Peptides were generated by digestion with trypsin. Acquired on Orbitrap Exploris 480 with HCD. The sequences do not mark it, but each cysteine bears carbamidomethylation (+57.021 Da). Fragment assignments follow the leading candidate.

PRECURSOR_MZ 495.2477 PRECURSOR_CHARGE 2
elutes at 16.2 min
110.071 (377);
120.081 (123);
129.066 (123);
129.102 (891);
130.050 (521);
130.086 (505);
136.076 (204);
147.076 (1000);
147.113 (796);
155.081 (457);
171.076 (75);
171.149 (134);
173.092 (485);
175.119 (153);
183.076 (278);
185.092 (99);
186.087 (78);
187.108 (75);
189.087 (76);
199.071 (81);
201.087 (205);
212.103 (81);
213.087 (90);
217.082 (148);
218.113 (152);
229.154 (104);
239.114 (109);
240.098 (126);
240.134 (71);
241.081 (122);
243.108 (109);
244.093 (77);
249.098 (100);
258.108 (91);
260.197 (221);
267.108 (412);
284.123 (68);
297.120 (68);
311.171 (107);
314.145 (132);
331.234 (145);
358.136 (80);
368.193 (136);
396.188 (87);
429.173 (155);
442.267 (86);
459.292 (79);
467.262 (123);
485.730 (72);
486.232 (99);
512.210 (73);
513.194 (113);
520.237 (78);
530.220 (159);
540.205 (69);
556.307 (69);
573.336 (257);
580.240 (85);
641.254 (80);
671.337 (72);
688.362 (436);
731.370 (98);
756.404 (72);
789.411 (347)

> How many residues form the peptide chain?
9 residues.

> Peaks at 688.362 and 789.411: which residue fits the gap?
The gap comes to 101.049. The residue that fits is threonine (T), residue mass 101.048.

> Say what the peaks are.
147.113  y1 +K
260.197  y2 +I
331.234  y3 +A
459.292  y4 +Q
573.336  y5 +N
688.362  y6 +D
789.411  y7 +T
201.087  b2 +EA
129.102  y1-18
130.086  y1-17
442.267  y4-17
556.307  y5-17
671.337  y6-17
183.076  b2-18
284.123  b3-18
513.194  b5-18
641.254  b6-18
173.092  a2
314.145  internal NQA
358.136  internal DNQ
429.173  internal DNQA

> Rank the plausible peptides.
EATDNQAIK [near certain]

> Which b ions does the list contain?
b2.

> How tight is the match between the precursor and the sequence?
Theoretical m/z 495.2485; mass error -1.7 ppm.

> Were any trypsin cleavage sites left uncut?
Zero missed sites.

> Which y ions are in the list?
y1, y2, y3, y4, y5, y6 and y7.